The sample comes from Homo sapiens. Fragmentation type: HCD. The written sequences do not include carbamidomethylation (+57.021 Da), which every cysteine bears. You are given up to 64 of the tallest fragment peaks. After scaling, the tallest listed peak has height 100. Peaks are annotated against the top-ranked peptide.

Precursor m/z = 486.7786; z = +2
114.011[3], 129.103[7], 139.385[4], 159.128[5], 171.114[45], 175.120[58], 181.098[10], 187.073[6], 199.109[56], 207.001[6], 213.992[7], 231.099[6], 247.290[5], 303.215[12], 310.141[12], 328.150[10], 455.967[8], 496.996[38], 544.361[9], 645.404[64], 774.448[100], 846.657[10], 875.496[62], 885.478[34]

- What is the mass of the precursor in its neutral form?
  The m/z less the proton mass (1.00728), all multiplied by 2, is 971.543 Da.

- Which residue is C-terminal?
  Arginine, symbol R.

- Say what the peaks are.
  175.120: y1 +R; 303.215: y2 +K; 544.361: y4 +QI; 645.404: y5 +T; 774.448: y6 +E; 875.496: y7 +T; 199.109: b2 +PT; 328.150: b3 +E; 181.098: b2-H2O; 310.141: b3-H2O; 171.114: a2; 231.099: TE internal

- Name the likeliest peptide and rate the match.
  PTETQIKR
Probability: 99%
Other possibilities: none close

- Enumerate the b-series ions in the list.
  b2 and b3.

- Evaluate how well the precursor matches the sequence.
  That is an error of +2.7 ppm, since the calculated m/z is 486.7773.